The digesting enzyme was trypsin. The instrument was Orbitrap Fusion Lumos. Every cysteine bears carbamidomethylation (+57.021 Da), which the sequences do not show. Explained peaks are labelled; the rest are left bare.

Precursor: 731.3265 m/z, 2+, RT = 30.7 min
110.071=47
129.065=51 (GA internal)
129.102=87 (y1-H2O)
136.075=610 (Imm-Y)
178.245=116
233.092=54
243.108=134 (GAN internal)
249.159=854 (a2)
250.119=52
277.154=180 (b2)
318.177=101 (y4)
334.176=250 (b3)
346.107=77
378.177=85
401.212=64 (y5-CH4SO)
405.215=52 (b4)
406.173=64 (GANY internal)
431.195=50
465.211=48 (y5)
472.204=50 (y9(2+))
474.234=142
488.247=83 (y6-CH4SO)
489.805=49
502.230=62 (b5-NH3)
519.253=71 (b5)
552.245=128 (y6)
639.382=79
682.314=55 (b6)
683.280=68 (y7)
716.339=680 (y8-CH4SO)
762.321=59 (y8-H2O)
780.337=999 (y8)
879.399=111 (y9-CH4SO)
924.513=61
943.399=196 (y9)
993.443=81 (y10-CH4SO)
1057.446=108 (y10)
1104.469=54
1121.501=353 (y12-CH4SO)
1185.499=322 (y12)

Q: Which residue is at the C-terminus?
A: Lysine (K)

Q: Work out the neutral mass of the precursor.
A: Neutral mass = 2 × (m/z − 1.00728) = 1460.638 Da.

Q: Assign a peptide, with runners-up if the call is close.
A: YIGANYPMSM[+15.9949]GGGK
Probability: 99%
Other candidates: -

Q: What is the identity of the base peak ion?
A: The peak at m/z 780.337 belongs to y8, i.e. the last 8 residues (PMSMGGGK), charge 1+.

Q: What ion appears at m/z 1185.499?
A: Identity of m/z 1185.499: y12 - the last 12 residues (GANYPMSMGGGK), charge 1+.